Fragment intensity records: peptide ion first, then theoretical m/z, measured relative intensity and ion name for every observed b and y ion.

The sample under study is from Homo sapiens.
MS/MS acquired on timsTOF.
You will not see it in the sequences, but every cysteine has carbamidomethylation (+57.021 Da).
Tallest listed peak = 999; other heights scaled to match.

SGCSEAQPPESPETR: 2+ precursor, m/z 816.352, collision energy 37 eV
276.167 121 y2
392.123 328 b4
502.262 306 y4
521.166 377 b5
589.294 235 y5
592.203 368 b6
720.262 872 b7
815.389 956 y7
817.315 229 b8
912.442 999 y8
914.367 182 b9
1040.501 272 y9
1043.410 136 b10
1111.538 213 y10
1130.442 142 b11
1327.612 136 y12

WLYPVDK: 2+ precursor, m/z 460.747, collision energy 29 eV
262.140 602 y2
300.171 909 b2
458.261 999 y4
463.234 602 b3
621.324 296 y5
734.408 472 y6

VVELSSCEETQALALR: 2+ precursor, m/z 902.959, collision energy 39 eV
328.187 317 b3
359.240 408 y3
441.271 549 b4
472.324 640 y4
528.303 647 b5
543.361 542 y5
615.335 310 b6
772.468 676 y7
904.408 471 b8
1030.553 514 y9
1033.451 387 b9
1277.615 281 y11
1446.678 999 b13
1477.732 218 y13

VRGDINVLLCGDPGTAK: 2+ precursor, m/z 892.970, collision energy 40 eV
428.225 304 b4
473.272 999 y5
541.309 901 b5
645.320 950 y7
980.589 411 b9
1031.519 480 y10
1312.668 480 b12
1466.742 539 b14